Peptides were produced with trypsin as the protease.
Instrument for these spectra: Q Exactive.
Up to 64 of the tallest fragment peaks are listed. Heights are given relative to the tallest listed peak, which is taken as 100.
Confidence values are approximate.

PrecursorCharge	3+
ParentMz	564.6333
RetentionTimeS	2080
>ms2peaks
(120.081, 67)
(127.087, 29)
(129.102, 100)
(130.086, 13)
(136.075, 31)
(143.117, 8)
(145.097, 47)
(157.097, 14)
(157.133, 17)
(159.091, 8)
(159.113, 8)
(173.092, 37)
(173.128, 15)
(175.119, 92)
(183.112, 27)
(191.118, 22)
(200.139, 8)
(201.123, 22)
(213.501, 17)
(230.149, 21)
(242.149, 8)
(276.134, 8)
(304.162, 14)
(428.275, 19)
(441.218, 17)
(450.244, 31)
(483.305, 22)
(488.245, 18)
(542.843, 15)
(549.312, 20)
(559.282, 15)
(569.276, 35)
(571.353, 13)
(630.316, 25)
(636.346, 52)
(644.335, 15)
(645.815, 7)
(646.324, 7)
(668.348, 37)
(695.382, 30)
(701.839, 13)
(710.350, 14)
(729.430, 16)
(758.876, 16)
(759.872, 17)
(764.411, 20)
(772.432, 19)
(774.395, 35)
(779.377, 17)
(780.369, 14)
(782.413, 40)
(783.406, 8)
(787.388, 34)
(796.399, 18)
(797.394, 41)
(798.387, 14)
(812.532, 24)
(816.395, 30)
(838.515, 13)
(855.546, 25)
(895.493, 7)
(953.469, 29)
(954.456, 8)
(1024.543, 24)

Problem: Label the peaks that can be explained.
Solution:
y1	175.119
y4-H2O^2+	276.134
y2	304.162
y3	441.218
b4	483.305
y4	569.276
y5	668.348
b6	695.382
b7-H2O	764.411
y6-H2O	779.377
y6-NH3	780.369
b7	782.413
y6	797.394
b8	895.493
b9	1024.543

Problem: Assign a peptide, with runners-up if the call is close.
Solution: NRVLPDSLEVQHER
How sure: 0.99